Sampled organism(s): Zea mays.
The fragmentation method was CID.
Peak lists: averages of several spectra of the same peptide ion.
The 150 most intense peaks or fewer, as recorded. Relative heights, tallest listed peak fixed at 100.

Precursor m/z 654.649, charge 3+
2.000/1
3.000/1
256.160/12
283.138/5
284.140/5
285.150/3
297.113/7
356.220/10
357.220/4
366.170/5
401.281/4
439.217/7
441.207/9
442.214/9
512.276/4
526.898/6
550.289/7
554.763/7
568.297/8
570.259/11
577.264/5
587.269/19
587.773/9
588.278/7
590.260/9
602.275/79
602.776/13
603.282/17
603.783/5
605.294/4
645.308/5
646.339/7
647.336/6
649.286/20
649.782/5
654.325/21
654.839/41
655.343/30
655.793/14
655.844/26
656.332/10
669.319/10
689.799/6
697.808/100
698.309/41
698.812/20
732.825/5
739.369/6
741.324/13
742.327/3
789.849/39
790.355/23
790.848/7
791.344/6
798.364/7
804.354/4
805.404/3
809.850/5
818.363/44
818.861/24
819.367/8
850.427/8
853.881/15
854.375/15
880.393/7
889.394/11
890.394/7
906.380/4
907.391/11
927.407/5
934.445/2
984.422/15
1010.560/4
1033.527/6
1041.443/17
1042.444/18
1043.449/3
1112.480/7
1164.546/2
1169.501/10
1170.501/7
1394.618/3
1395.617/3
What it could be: {"LAAAGPSPGAGAGGEEVEHER": "confident"}
Calculated monoisotopic mass: 1960.9239 Da
Explained intensity: 56%
Peak labels:
256.160: b3
283.138: int(PGAG)
366.170: int(VEH)
441.207: y3
550.289: b7-H2O
568.297: b7
570.259: y4
649.286: y13++
649.782: y13++ iso1
669.319: y5
697.808: y14++
698.309: y14++ iso1
698.812: y14++ iso2
741.324: y15++
789.849: y16++
790.355: y16++ iso1
790.848: y16++ iso2
791.344: y16++ iso3
798.364: y6
809.850: y17-NH3++
818.363: y17++
818.861: y17++ iso1
819.367: y17++ iso2
850.427: b11
853.881: y18++
854.375: y18++ iso1
880.393: y19-H2O++
889.394: y19++
927.407: y7
984.422: y8
1041.443: y9
1042.444: y9 iso1
1043.449: y9 iso2
1112.480: y10
1164.546: b15
1169.501: y11
1170.501: y11 iso1
1394.618: y14
1395.617: y14 iso1